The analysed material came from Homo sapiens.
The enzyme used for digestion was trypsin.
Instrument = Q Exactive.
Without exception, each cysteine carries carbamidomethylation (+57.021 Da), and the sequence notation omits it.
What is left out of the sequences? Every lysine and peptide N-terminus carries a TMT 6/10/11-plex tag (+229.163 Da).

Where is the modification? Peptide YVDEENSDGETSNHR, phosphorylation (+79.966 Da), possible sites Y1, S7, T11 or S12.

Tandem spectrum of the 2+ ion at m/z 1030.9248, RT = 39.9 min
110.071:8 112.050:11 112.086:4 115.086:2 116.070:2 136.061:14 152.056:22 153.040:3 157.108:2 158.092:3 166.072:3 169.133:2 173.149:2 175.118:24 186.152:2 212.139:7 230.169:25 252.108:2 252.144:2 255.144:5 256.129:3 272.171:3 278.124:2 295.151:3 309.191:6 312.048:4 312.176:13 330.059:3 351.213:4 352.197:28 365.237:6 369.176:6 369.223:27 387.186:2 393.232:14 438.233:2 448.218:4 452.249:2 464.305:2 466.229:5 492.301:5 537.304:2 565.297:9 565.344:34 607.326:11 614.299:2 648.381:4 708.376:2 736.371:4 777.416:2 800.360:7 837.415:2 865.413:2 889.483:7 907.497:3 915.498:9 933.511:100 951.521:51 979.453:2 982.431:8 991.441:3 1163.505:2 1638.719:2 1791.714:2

ion(s): y5 at 614.299 and y7 at 800.360 | fits: S7 | does not fit: T11. The ions y5 at 614.299 and y7 at 800.360 fit S7 and not S12. Supporting ion data: b1 at 393.232, b2 at 492.301 and b3 at 607.326. Fit: S7, not Y1. site: S7 | peptide: YVDEENS(ph)DGETSNHR.

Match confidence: near certain
Assigned peaks: 175.12 y1; 312.18 y2; 614.30 y5; 800.36 y7; 393.23 b1; 492.30 b2; 607.33 b3; 736.37 b4; 865.41 b5; 979.45 b6; 157.11 y1-H2O; 158.09 y1-NH3; 295.15 y2-NH3; 1163.51 b8-H3PO4; 365.24 a1; 464.31 a2; 708.38 a4; 837.42 a5; 110.07 Imm-H; 112.09 Imm-R-NH3; 230.17 whole tag